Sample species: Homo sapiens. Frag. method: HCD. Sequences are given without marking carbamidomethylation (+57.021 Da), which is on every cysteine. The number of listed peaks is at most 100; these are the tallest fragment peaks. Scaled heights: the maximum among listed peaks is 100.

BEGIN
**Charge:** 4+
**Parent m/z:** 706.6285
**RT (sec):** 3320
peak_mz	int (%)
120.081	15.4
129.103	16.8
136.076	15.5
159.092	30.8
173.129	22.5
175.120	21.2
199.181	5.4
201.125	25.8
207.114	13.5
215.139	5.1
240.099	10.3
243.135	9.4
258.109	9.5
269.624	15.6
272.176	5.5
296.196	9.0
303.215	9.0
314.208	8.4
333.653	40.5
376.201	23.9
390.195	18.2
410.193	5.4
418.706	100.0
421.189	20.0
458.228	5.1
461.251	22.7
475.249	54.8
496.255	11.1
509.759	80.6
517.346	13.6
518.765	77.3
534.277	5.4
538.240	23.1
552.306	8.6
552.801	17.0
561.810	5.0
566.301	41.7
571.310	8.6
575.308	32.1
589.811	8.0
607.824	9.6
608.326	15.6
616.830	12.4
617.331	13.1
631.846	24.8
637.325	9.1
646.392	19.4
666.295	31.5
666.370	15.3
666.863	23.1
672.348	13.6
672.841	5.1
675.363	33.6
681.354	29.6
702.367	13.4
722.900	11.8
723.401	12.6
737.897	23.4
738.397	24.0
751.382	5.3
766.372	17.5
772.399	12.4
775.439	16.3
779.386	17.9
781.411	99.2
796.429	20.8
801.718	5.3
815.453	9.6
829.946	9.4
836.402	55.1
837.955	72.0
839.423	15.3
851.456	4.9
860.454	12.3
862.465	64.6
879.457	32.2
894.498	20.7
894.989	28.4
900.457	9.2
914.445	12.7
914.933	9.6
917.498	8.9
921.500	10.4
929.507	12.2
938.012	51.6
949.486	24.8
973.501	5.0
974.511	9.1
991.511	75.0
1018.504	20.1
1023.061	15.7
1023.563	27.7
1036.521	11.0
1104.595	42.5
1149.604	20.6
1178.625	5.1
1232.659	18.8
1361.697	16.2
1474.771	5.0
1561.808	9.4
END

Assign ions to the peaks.
175.120 y1; 303.215 y2; 517.346 y4; 646.392 y5; 775.439 y6; 862.465 y7; 991.511 y8; 496.255 y8(2+); 1104.595 y9; 552.801 y9(2+); 1232.659 y10; 616.830 y10(2+); 1361.697 y11; 681.354 y11(2+); 1474.771 y12; 737.897 y12(2+); 1561.808 y13; 781.411 y13(2+); 837.955 y14(2+); 894.498 y15(2+); 938.012 y16(2+); 1023.061 y18(2+); 538.240 b4; 269.624 b4(2+); 666.295 b5; 333.653 b5(2+); 779.386 b6; 390.195 b6(2+); 836.402 b7; 418.706 b7(2+); 949.486 b8; 475.249 b8(2+); 1036.521 b9; 518.765 b9(2+); 1149.604 b10; 575.308 b10(2+); 631.846 b11(2+); 675.363 b12(2+); 796.429 b14(2+); 860.454 b15(2+); 973.501 y8-18; 607.824 y10-18(2+); 608.326 y10-17(2+); 672.348 y11-18(2+); 672.841 y11-17(2+); 772.399 y13-18(2+); 929.507 y16-17(2+); 410.193 b7-17(2+); 1018.504 b9-18; 509.759 b9-18(2+); 566.301 b10-18(2+); 722.900 b13-18(2+); 723.401 b13-17(2+); 851.456 b15-18(2+); 921.500 a8; 702.367 p-17(4+); 173.129 LS-28 internal; 201.125 LS internal; 215.139 TL internal; 240.099 EQ-18 internal; 243.135 LE internal; 258.109 EQ internal; 296.196 LSL-18 internal; 314.208 LSL internal; 458.228 SLEQ internal; 617.331 y10(2+) iso1; 738.397 y12(2+) iso1; 1023.563 y18(2+) iso1

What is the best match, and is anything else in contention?
HREDQLGLSLLSLEQLESEETLKR
Estimated probability: 0.99

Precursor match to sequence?
m/z calculated: 706.6266. Resulting error: +2.7 ppm.

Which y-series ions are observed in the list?
y1, y2, y4, y5, y6, y7, y8, y9, y10, y11, y12, y13, y14, y15, y16 and y18.

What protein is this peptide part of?
General transcription and DNA repair factor IIH helicase subunit XPD (ERCC2, P18074), residues 729 to 752.

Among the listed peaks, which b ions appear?
b4, b5, b6, b7, b8, b9, b10, b11, b12, b14 and b15.